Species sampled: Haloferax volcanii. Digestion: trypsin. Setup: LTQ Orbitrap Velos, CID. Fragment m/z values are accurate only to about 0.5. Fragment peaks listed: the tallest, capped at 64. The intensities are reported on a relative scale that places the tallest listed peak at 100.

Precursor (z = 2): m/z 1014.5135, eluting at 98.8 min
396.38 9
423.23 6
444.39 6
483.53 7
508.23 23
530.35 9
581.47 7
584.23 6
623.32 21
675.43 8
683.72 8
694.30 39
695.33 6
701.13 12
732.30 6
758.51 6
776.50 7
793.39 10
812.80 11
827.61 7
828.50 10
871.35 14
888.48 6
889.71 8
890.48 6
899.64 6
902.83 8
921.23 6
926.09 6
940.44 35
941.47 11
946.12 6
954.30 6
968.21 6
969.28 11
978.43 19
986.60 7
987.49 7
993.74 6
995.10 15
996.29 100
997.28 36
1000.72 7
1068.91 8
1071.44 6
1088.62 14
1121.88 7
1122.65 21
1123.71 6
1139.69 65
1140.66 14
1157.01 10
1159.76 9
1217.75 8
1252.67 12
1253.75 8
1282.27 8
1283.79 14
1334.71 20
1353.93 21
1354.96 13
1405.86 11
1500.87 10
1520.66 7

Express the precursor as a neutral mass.
Computed: 2027.012 Da. Method: (m/z − 1.00728) × 2.

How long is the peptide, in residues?
18 amino acid residues.

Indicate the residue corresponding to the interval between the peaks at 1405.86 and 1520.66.
A gap of 114.80 fits aspartate (D), residue mass 115.03.

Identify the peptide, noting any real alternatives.
LVGEEFTIQAFVADGEFR (90%)

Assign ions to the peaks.
508.23 y(4); 623.32 y(5); 694.30 y(6); 793.39 y(7); 940.44 y(8); 1139.69 y(10); 1252.67 y(11); 1353.93 y(12); 1500.87 y(13); 675.43 b(6); 776.50 b(7); 889.71 b(8); 1088.62 b(10); 1334.71 b(12); 1405.86 b(13); 1520.66 b(14); 1122.65 y(10)-NH3; 758.51 b(7)-H2O; 871.35 b(8)-H2O; 1000.72 b(9)-NH3; 1071.44 b(10)-NH3; 1217.75 b(11)-H2O; 695.33 y(6) iso1; 941.47 y(8) iso1; 1123.71 y(10)-NH3 iso1; 1140.66 y(10) iso1; 1253.75 y(11) iso1; 1354.96 y(12) iso1